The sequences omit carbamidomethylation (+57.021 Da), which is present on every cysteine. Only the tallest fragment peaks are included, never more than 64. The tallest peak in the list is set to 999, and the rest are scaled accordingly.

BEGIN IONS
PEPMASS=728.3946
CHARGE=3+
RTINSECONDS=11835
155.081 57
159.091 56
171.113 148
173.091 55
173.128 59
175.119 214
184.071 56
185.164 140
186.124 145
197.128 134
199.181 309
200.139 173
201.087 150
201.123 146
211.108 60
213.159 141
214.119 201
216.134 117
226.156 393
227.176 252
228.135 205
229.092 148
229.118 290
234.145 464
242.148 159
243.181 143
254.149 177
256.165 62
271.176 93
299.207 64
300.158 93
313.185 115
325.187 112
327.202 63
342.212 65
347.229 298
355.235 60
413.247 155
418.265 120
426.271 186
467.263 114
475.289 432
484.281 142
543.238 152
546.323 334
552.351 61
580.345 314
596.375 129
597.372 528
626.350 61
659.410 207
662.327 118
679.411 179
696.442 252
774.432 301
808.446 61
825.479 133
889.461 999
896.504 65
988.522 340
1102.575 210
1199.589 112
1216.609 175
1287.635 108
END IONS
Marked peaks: int. VA 171.113, int. EA-CO 173.091, int. LV-CO 185.164, int. NV-CO 186.124, int. EA 201.087, y4-NH3^2 201.123, int. VE-H2O 211.108, int. LV 213.159, int. NV 214.119, y2-H2O 216.134, int. NN 229.092, int. VE 229.118, y2 234.145, int. VAA 242.148, a2 243.181, b2-NH3 254.149, int. AAL 256.165, b2 271.176, int. VAAA 313.185, b3-NH3 325.187, int. AAAL 327.202, b3 342.212, y3 347.229, int. AALV 355.235, b4 413.247, y4 418.265, b5-NH3 467.263, y5 475.289, b5 484.281, y6 546.323, b6-NH3 580.345, b6 597.372, y7 659.410, b7-NH3 679.411, b7 696.442, y8 774.432, b8-NH3 808.446, b8 825.479, y9 889.461, b9 896.504, y10 988.522, y11 1102.575, y12-NH3 1199.589, y12 1216.609, y13 1287.635
Shortlist:
1) [Carbamyl]-KVAAALVEAANNVDDLAGALSK, fairly confident
Chemical formula: C93H159N27O33 | Intensity explained: 76% | Cleavages seen: 19 of 21 | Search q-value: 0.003 | Neutral mass: 2182.162 Da

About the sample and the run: Species of origin: Taeniopygia guttata. The sample: run type: fraction series; extract: RIPA buffer protein extract, SDS-PAGE in-gel tryptic digest. The sample was digested using trypsin. Peptides were fragmented with HCD and the spectra were recorded on Q Exactive.